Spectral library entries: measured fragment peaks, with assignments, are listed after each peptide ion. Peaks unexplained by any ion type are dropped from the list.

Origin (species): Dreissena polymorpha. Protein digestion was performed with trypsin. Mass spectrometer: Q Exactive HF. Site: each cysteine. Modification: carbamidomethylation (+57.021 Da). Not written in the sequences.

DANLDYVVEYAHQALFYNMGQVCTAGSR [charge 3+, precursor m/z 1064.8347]
1802.832 -> I=10 [y16]
1674.778 -> I=33 [y15]
1603.745 -> I=13 [y14]
1589.722 -> I=22 [b14]
1490.631 -> I=45 [y13]
1343.577 -> I=51 [y12]
1180.511 -> I=67 [y11]
1066.473 -> I=46 [y10]
935.437 -> I=100 [y9]
918.425 -> I=30 [y9-NH3]
878.412 -> I=22 [y8]
750.357 -> I=34 [y7]
651.284 -> I=53 [y6]
529.223 -> I=13 [b5]
491.254 -> I=26 [y5]
301.115 -> I=52 [b3]
Assignment confidence: 90%

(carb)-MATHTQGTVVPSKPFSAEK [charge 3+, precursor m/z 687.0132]
1089.597 -> I=10 [y10]
1069.513 -> I=9 [b10]
990.526 -> I=100 [y9]
972.501 -> I=11 [y9-H2O]
970.438 -> I=15 [b9]
952.430 -> I=25 [b9-H2O]
893.476 -> I=19 [y8]
871.373 -> I=22 [b8]
853.362 -> I=41 [b8-H2O]
806.439 -> I=16 [y7]
770.321 -> I=11 [b7]
713.304 -> I=8 [b6]
678.346 -> I=100 [y6]
660.329 -> I=11 [y6-H2O]
532.237 -> I=13 [internal PFSAE]
495.766 -> I=35 [y9^2]
484.197 -> I=8 [b4]
434.224 -> I=11 [y4]
403.198 -> I=6 [internal PFSA]
347.191 -> I=6 [y3]
332.161 -> I=7 [internal PFS]
313.187 -> I=18 [internal PSK]
245.129 -> I=6 [internal PF]
239.114 -> I=8 [internal TH]
216.134 -> I=15 [internal SK]
185.092 -> I=9 [internal PS]
175.054 -> I=14 [b1]
147.113 -> I=11 [y1]
147.058 -> I=7 [a1]
Assignment confidence: 85%